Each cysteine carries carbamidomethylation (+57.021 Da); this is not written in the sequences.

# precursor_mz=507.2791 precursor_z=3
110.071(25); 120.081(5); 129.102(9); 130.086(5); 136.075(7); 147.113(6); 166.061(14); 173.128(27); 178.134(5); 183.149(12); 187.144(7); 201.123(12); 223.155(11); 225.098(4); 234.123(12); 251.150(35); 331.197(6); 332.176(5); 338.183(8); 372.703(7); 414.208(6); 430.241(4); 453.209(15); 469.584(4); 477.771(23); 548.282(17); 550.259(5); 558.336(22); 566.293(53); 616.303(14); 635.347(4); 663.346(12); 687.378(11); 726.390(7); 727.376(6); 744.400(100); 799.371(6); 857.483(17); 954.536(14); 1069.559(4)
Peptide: LHSLDPLGEARPSK
Probability: 99%
Elemental formula: C66H110N20O21 | Error: +0.0 ppm | Backbone bonds with an ion: 11 of 13 | Protein's organism: Bos taurus | Stretches of unproven order: A10-R11, P12-S13
Fragment ions: {"110.071": "imm. H", "129.102": "y1-H2O", "130.086": "y1-NH3", "147.113": "y1", "173.128": "SL-CO internal", "201.123": "SL internal", "223.155": "a2", "225.098": "HS internal", "251.150": "b2", "331.197": "y3", "332.176": "b6^2", "338.183": "b3", "372.703": "y7^2", "414.208": "GEAR internal", "453.209": "HSLD internal", "469.584": "y13^3", "477.771": "y9^2", "548.282": "b5-H2O", "558.336": "y5", "566.293": "b5", "635.347": "y12^2", "663.346": "b6", "687.378": "y6", "726.390": "y7-H2O", "727.376": "y7-NH3", "744.400": "y7", "857.483": "y8", "954.536": "y9", "1069.559": "y10"}

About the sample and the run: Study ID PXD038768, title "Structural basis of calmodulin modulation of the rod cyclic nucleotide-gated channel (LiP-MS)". The sample was prepared from Bos taurus. The sample: material: rod outer segment membranes. The protease used was trypsin. Note that the data were acquired on Orbitrap Exploris 480 with HCD fragmentation.